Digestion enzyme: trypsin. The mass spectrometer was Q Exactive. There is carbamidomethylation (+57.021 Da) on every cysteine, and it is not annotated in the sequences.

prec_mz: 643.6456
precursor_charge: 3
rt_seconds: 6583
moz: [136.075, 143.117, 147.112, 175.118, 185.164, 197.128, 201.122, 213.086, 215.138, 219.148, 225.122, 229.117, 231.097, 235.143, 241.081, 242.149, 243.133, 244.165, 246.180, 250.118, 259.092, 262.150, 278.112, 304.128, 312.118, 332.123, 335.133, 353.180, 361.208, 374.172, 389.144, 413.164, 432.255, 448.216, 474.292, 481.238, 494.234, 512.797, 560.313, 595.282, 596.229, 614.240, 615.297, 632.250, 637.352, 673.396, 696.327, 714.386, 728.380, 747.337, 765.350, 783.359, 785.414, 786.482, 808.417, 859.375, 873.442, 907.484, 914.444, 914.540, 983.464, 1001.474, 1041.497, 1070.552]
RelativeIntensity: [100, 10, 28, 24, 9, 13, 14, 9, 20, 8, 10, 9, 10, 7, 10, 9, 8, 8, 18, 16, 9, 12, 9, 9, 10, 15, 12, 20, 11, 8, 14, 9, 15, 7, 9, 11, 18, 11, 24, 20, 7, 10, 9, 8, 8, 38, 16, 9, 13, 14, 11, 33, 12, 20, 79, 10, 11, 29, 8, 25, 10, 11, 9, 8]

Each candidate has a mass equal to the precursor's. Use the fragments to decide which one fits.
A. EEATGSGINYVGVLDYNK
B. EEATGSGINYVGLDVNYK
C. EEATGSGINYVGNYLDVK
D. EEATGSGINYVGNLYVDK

The answer is EEATGSGINYVGNYLDVK, option C. In terms of matched b and y ions, the counts are 7 for A, 8 for B, 11 for C and 9 for D.

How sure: 99%
What each peak is:
136.08  immonium Y
808.42  y7+
907.48  y8+
147.11  y1+
246.18  y2+
335.13  internal GNY
361.21  y3+
859.38  b9+
241.08  b2-H2O+
614.24  b7-H2O+
231.10  a2+
312.12  b3-H2O+
413.16  b4-H2O+
259.09  b2+
474.29  y4+
1070.55  y9+
632.25  b7+
637.35  y5+
448.22  internal GINY